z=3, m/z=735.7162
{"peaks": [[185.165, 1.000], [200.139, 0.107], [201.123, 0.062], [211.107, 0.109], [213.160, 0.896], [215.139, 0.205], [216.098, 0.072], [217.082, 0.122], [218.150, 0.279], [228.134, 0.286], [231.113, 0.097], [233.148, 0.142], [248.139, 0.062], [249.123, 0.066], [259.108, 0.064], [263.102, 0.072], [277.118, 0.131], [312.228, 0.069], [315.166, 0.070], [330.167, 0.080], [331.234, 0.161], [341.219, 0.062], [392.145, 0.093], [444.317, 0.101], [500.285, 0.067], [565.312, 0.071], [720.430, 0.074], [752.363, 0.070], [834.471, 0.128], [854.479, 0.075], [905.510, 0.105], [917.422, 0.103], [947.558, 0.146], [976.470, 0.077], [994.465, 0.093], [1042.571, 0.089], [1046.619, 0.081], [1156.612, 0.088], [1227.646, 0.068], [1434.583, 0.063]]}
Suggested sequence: VLVQFEDFANHNAFELLAK
Confidence: confident, 98%
Molecular formula: C103H153N25O29; Calculated mass: 2204.1266 Da; Mass error: +0.1 ppm; Share of listed intensity explained: 67%; Backbone bonds with an ion: 10 of 18; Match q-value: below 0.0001
Peak identities:
y2 218.150
y3 331.234
y4 444.317
y6 720.430
y8 905.510
y9 1042.571
y10 1156.612
y11 1227.646
b2 213.160
b3 312.228
y2-18 200.139
y2-17 201.123
a2 185.165
int(VQ) 228.134
int(FE-28) 249.123
int(FE-18) 259.108
int(DF) 263.102
int(FE) 277.118
int(LVQ) 341.219
int(FED) 392.145

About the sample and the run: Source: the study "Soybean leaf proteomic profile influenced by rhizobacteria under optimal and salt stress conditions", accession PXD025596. The sample is from Glycine max. The sample: material: leaf; setting: growth chamber, vermiculite; time: 28 days after planting. The protein sample was treated with trypsin for digestion. The measurements were made on Q Exactive HF.